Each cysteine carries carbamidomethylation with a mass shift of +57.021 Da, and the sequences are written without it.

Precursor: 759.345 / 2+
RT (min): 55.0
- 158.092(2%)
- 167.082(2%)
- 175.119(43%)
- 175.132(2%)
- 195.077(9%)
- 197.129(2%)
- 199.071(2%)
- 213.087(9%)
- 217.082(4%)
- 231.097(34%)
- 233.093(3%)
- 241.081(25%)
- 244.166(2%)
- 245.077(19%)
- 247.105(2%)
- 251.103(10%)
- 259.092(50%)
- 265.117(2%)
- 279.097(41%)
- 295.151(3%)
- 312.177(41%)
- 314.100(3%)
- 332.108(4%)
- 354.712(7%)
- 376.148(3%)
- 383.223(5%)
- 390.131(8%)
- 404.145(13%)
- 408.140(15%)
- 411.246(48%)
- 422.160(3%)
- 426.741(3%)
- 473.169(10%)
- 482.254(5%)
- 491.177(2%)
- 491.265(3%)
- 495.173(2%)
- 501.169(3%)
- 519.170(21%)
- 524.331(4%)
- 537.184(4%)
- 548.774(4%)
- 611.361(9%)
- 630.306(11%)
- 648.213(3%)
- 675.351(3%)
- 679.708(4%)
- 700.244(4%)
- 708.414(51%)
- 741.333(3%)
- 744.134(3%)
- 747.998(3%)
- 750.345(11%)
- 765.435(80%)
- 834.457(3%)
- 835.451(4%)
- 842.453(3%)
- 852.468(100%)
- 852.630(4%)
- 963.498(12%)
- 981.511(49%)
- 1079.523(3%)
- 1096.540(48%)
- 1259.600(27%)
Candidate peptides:
#1 EEYDESGPSIVHR, 99%
Calculated monoisotopic mass: 1516.6794 Da | Explained intensity: 91% | Cleavages seen: 11 of 12 | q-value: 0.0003
Peak identities:
175.119  y1
312.177  y2
411.246  y3
524.331  y4
611.361  y5
708.414  y6
354.712  y6 2+
765.435  y7
383.223  y7 2+
852.468  y8
426.741  y8 2+
981.511  y9
491.265  y9 2+
1096.540  y10
548.774  y10 2+
1259.600  y11
630.306  y11 2+
259.092  b2
422.160  b3
537.184  b4
158.092  y1-NH3
295.151  y2-NH3
834.457  y8-H2O
835.451  y8-NH3
963.498  y9-H2O
482.254  y9-H2O 2+
1079.523  y10-NH3
241.081  b2-H2O
404.145  b3-H2O
519.170  b4-H2O
648.213  b5-H2O
231.097  a2
750.345  precursor-H2O 2+
199.071  internal ES-H2O
217.082  internal ES
245.077  internal DE
251.103  internal YD-CO
279.097  internal YD
314.100  internal DES-H2O
332.108  internal DES
390.131  internal EYD-H2O
408.140  internal EYD
495.173  internal YDES

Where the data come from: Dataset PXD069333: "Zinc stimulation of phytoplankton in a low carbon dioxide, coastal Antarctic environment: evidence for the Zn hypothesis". Shipboard incubation experiments with natural coastal Antarctic phytoplankton communities tested whether zinc, iron and vitamin B12 limit growth. Seawater was amended with iron, zinc, B12, combinations, or the iron chelator desferrioxamine B, and the biomass was analysed by metaproteomics to detect zinc and iron stress proteins. Sample conditions: organism: marine phytoplankton community (marine metagenome); material: seawater particulate biomass on GFF filter; setting: coastal Antarctic surface ocean, shipboard incubation; treatment: unamended control. The digest was prepared with trypsin. Acquired on Orbitrap Fusion.